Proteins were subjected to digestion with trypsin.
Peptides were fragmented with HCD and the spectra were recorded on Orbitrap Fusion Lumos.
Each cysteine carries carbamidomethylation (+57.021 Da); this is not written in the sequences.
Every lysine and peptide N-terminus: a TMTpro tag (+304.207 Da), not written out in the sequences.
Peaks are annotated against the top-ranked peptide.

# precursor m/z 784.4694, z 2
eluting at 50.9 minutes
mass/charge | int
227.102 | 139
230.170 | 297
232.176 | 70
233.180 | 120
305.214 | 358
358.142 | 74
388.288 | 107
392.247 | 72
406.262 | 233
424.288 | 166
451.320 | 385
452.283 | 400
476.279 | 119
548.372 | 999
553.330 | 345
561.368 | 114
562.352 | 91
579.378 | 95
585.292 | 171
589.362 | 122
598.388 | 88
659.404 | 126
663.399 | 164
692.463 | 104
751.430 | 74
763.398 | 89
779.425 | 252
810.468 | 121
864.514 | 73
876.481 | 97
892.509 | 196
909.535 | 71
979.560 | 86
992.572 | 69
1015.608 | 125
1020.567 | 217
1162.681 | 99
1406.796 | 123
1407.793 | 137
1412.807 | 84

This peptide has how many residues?
8 residues long.

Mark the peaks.
m/z 451.320: y1
m/z 548.372: y2
m/z 1015.608: y6
m/z 452.283: b1
m/z 553.330: b2
m/z 779.425: b4
m/z 892.509: b5
m/z 1020.567: b6
m/z 659.404: y3-NH3
m/z 424.288: a1
m/z 751.430: a4
m/z 864.514: a5
m/z 992.572: a6
m/z 227.102: internal PE
m/z 305.214: whole tag

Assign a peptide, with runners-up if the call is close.
FTPELQPK (99%)

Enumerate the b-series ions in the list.
b1, b2, b4, b5 and b6.